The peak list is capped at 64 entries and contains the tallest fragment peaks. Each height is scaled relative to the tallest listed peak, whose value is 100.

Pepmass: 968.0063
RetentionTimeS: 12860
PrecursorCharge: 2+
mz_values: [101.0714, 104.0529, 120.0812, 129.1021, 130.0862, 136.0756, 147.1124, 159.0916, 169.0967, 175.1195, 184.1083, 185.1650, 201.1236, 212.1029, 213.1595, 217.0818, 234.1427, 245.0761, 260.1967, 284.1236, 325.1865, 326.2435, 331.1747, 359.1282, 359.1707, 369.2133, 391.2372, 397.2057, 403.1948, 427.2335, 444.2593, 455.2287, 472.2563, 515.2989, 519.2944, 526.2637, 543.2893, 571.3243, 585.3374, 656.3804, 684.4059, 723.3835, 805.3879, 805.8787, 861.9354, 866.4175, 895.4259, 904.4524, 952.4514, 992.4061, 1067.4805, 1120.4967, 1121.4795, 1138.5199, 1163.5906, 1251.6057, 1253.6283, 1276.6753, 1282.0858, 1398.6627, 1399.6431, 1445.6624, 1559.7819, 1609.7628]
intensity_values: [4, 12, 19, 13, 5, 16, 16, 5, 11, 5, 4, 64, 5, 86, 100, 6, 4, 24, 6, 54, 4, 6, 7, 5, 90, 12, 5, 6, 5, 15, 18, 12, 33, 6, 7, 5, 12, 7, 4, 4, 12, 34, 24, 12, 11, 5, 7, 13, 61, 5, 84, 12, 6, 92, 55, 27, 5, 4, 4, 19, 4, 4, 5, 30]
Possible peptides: {"VILPNFLAN[Deamidated]GGDGFQMIK": 0.99}
Modifications: deamidation on N9; Elemental formula: C89H139N21O25S; Mass error: +0.5 ppm; Share of listed intensity explained: 71%; Cleavages seen: 13 of 17; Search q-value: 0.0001; Organism: Homo sapiens; Order not fixed by the main ion series: V1-I2, P4-N5, G11-D12, G13-F14
Fragment ions: 213.1595 = b2, 1138.5199 = y11, 359.1707 = internal PNF, 212.1029 = internal PN, 1067.4805 = y10, 185.1650 = a2, 952.4514 = y9, 723.3835 = y6, 472.2563 = internal LPNF, 1609.7628 = y15, 1251.6057 = y12, 805.3879 = y15^2, 120.0812 = immonium F, 1398.6627 = y13, 147.1124 = y1, 129.1021 = y1-18, 684.4059 = b6, 104.0529 = immonium M, 1120.4967 = y11-18, 543.2893 = internal PNFLA, 861.9354 = y16^2, 519.2944 = y4, 895.4259 = y8, 260.1967 = y2, 326.2435 = b3, 391.2372 = y3, 130.0862 = y1-17, 325.1865 = internal LPN, 184.1083 = internal PN-28, 101.0714 = immonium Q

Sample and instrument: Species of origin: Homo sapiens. Experimental condition: material: tumor tissue; clinical group: papillary craniopharyngioma. The enzyme used for digestion was trypsin. The mass spectrometer used was Q Exactive Plus, with HCD as the fragmentation method.